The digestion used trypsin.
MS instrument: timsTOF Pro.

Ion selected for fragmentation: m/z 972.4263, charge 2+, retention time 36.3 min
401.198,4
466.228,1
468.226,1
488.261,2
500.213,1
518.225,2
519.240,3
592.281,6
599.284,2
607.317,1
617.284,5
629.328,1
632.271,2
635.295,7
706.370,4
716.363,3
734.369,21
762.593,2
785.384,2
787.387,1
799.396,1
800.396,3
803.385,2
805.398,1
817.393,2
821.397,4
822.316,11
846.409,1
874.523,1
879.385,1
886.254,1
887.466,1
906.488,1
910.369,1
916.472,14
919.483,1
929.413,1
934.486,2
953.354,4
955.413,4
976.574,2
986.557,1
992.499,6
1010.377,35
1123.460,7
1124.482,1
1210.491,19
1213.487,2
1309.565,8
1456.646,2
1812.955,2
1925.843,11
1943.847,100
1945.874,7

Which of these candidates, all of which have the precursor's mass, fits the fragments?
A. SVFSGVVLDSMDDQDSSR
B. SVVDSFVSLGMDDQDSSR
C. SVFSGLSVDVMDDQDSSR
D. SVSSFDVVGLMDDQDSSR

B = SVVDSFVSLGMDDQDSSR.

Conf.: 0.99
Explained peaks:
* 822.316 = y_7
* 953.354 = y_8
* 1010.377 = y_9
* 1123.460 = y_10
* 1210.491 = y_11
* 1309.565 = y_12
* 1456.646 = y_13
* 879.385 = y_16++
* 401.198 = b_4
* 635.295 = b_6
* 734.369 = b_7
* 821.397 = b_8
* 934.486 = b_9
* 617.284 = b_6-H2O
* 716.363 = b_7-H2O
* 803.385 = b_8-H2O
* 916.472 = b_9-H2O
* 706.370 = a_7
* 906.488 = a_9
* 1943.847 = precursor